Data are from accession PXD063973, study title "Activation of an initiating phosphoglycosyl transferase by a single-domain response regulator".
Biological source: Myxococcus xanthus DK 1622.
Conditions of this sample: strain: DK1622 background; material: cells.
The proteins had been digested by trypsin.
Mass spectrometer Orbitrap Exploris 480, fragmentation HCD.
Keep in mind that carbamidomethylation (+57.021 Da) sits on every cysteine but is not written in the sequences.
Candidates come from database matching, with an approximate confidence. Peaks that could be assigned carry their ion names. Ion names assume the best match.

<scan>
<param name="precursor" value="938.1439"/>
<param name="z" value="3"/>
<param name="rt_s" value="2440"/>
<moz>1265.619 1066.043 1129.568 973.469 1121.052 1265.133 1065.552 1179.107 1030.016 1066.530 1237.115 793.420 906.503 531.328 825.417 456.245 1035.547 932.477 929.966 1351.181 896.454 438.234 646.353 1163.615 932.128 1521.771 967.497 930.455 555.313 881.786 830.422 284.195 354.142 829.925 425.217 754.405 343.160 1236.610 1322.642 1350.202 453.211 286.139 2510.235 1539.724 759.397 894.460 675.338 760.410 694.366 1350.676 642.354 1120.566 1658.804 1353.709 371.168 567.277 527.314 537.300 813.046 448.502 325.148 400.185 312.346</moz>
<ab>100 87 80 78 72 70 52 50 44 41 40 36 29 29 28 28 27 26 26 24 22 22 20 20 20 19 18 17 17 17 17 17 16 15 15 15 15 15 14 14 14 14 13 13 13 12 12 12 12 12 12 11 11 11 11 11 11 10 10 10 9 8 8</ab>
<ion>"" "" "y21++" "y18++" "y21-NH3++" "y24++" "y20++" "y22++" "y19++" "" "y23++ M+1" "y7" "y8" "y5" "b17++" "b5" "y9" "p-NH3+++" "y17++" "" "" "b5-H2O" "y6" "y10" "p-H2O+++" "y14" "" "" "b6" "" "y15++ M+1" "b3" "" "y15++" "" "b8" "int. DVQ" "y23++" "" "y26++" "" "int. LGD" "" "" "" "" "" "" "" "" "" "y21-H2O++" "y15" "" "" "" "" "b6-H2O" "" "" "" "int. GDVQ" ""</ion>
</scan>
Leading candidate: LGLGDVQALSAEHGLGMQELFDSVVAR (0.99)
PTMs: none; Formula: C122H198N34O40S; Theoretical neutral mass: 2811.4225 Da; Precursor mass error: -4.5 ppm; Matched intensity: 63%; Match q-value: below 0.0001; Organism: Myxococcus xanthus; Precursor neutral mass: 2811.410 Da